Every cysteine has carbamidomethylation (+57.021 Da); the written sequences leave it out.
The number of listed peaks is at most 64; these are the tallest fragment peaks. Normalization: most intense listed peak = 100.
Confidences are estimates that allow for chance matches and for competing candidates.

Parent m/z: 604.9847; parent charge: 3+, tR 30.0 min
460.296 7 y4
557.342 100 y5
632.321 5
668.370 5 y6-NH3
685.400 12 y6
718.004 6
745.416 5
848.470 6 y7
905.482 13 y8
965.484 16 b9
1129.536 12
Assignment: VKAGEM[Oxidation]LYGYQPLATR
Reliability: 90%
PTMs: oxidation on M6; Formula: C81H129N21O24S; Calculated mass: 1811.9240 Da; Precursor mass error: +4.6 ppm; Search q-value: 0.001; Residues the ladder does not order: V1-Y8, L13-R16

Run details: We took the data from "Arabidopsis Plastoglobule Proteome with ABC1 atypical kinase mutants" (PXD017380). In terms of species, the sample is from Arabidopsis thaliana. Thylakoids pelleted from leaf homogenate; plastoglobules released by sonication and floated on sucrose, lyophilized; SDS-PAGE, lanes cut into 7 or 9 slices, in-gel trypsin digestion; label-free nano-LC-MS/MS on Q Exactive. Cleaved with trypsin. Spectra were acquired on Q Exactive.